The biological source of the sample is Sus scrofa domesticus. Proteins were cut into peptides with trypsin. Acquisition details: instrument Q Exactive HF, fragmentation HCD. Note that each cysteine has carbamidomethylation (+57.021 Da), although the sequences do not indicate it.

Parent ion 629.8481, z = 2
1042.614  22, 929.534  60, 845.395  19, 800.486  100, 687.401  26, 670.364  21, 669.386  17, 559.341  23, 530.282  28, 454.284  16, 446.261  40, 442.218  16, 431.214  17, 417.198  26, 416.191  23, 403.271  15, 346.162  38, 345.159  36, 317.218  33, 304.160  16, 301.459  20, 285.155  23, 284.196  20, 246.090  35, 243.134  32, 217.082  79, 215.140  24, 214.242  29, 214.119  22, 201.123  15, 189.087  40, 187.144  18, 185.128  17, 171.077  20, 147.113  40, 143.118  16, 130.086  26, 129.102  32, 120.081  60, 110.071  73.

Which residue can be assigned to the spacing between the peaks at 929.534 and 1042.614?
Here the gap is 113.080, a match for leucine or isoleucine (L/I) with its residue mass of 113.084.

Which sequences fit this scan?
TDLELQIEGLK [firm, 99%]

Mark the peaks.
129.102 [y1-H2O], 130.086 [y1-NH3], 147.113 [y1], 189.087 [a2], 215.140 [int(LE-CO)], 217.082 [b2], 243.134 [int(LE)], 317.218 [y3], 446.261 [y4], 559.341 [y5], 669.386 [y6-H2O], 687.401 [y6], 800.486 [y7], 929.534 [y8], 1042.614 [y9]

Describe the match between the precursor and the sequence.
Error in ppm: 0.0 (calculated m/z 629.8481).

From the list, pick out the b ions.
b2.